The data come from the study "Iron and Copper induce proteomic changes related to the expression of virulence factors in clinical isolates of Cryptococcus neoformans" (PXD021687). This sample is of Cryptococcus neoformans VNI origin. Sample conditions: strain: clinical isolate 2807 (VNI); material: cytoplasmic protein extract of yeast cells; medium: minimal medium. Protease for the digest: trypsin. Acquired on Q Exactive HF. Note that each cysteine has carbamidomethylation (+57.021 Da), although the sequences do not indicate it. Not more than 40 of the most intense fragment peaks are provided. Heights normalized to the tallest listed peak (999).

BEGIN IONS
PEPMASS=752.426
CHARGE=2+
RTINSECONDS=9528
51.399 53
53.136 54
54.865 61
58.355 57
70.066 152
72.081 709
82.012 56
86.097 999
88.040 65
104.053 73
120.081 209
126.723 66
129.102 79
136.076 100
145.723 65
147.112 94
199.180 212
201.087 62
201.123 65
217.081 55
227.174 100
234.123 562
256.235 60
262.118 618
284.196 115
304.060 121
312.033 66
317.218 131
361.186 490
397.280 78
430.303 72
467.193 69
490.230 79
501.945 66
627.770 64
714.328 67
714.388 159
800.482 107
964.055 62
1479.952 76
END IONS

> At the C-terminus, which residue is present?
That is lysine (K).

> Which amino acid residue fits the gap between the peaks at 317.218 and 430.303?
Gap of 113.085 observed, consistent with residue mass 113.084 for leucine or isoleucine (L/I).

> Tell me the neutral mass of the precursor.
First m/z − 1.00728, then × 2: 1502.837 Da.

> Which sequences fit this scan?
NFVETIELQIGLK
Certainty: 99%
Also possible: none

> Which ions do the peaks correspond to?
y_1 at 147.11, y_3 at 317.22, y_4 at 430.30, y_7 at 800.48, b_2 at 262.12, b_3 at 361.19, b_4 at 490.23, y_1-18 at 129.10, a_2 at 234.12, internal-IGL at 284.20, Imm-V at 72.08, Imm-L/I at 86.10, Imm-F at 120.08

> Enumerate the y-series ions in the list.
y1, y3, y4 and y7.

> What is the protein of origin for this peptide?
Ribosomal protein (CNAG_02144, J9VQI1), residues 34 to 46.

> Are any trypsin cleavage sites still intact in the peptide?
Zero.

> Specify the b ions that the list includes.
b2, b3 and b4.